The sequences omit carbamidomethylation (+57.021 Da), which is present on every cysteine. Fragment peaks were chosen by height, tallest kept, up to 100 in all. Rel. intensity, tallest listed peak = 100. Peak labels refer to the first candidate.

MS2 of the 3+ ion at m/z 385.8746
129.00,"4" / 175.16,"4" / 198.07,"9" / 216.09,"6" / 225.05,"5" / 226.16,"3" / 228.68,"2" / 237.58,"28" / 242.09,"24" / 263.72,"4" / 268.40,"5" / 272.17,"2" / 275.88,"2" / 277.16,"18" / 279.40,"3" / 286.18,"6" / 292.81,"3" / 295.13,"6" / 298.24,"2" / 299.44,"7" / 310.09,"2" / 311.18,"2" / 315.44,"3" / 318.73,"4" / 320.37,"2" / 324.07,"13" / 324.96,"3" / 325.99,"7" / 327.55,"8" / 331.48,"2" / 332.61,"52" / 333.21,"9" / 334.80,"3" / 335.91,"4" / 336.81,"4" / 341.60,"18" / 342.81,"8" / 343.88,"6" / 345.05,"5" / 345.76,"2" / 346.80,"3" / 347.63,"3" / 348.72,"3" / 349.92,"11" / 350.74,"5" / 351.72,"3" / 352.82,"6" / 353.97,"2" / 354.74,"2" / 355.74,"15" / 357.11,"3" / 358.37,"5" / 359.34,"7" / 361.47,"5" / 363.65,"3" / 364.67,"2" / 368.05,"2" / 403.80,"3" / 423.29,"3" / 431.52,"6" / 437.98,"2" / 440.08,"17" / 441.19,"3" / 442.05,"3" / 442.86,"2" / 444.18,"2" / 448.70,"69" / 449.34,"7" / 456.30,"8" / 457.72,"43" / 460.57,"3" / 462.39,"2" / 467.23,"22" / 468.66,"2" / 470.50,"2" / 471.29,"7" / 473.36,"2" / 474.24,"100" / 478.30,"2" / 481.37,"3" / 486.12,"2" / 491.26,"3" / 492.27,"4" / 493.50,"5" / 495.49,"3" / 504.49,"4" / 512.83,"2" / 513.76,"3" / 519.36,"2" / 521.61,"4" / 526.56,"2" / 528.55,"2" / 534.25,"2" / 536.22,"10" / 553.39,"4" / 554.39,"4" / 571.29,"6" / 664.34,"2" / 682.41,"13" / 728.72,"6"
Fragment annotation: [(175.16, "y1+ +R"), (474.24, "y4+ +PTT"), (237.58, "y4++"), (457.72, "y8++"), (242.09, "b2+ +LQ"), (467.23, "b4+ +PQ"), (682.41, "b6+ +SQ"), (341.60, "b6++"), (456.30, "y4-H2O+"), (448.70, "y8-H2O++"), (536.22, "b5-H2O+"), (332.61, "b6-H2O++")]
Match: LQPQSQPTTR - 99%
Modified residues: none | Matched intensity: 50% | Bonds covered: 4 of 9 | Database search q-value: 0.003 | Protein: Protein bassoon (Bsn, O88737) | Position in protein: 3814-3823 | Protein's organism: Mus musculus | Neutral mass: 1154.602 Da | Residues the ladder does not order: L1-Q2, P3-Q4, S5-Q6, P7-T9

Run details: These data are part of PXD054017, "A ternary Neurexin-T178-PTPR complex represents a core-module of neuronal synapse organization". The study covers Mus musculus and Rattus norvegicus. Experimental condition: material: brain membrane fraction; treatment: affinity purification with anti-NRX1A; method: Orbitrap Elite, CID top10. Proteins were cut into peptides with trypsin. Fragmentation used: CID. Fragments were measured at unit resolution, so match them within 0.5 m/z.